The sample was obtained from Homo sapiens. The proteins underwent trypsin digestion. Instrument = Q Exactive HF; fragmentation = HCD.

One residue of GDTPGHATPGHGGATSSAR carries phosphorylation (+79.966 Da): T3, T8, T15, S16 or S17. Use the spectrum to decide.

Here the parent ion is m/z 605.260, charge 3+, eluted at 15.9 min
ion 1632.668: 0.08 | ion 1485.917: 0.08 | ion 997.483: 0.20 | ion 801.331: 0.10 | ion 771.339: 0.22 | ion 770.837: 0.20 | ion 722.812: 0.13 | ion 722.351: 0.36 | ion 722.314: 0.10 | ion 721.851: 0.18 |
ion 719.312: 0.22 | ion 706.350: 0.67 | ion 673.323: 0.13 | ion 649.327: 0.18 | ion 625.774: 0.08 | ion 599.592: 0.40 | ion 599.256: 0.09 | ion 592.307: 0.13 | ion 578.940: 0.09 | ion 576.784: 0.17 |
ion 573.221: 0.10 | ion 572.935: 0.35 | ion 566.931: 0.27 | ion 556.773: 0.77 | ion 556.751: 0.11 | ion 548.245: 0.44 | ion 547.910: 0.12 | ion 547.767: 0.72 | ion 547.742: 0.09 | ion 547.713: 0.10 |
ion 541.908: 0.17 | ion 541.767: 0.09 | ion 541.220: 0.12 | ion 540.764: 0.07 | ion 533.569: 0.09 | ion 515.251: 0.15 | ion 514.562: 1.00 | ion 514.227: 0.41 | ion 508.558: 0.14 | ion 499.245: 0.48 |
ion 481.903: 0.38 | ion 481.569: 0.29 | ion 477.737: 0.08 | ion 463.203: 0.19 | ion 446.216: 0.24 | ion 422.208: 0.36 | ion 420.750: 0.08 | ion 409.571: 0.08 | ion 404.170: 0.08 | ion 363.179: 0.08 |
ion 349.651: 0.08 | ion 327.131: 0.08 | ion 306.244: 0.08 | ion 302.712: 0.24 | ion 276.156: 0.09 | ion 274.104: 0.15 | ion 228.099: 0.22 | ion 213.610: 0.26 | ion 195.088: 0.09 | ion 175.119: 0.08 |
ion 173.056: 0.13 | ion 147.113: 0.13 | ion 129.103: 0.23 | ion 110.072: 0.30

The site is T8, that is, GDTPGHAT[Phospho]PGHGGATSSAR. The modification must be on T8, not on T3, to fit b3 at 274.104, y15^2 at 722.314 and y16^2 at 770.837. Judged by y9^2 at 422.208, y11^2 at 499.245 and y8 at 706.350, the fit is to T8 and not to T15. Localization to T8 is in line with y9^2 at 422.208, y11^2 at 499.245 and y8 at 706.350; localization to S16 is not.

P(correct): 99%
Fragment assignments: 110.072 = imm(H), 173.056 = b2, 175.119 = y1, 274.104 = b3, 363.179 = PGHA internal, 422.208 = y9^2, 499.245 = y11^2, 514.227 = y16^3, 540.764 = y12-H3PO4^2, 547.910 = y17^3, 592.307 = y6, 599.256 = prec-H2O^3, 649.327 = y7, 673.323 = y15-H3PO4^2, 706.350 = y8, 719.312 = b8-H3PO4, 721.851 = y16-H3PO4^2, 722.314 = y15^2, 722.812 = y15^2+i, 770.837 = y16^2, 771.339 = b18-H3PO4^2, 997.483 = y11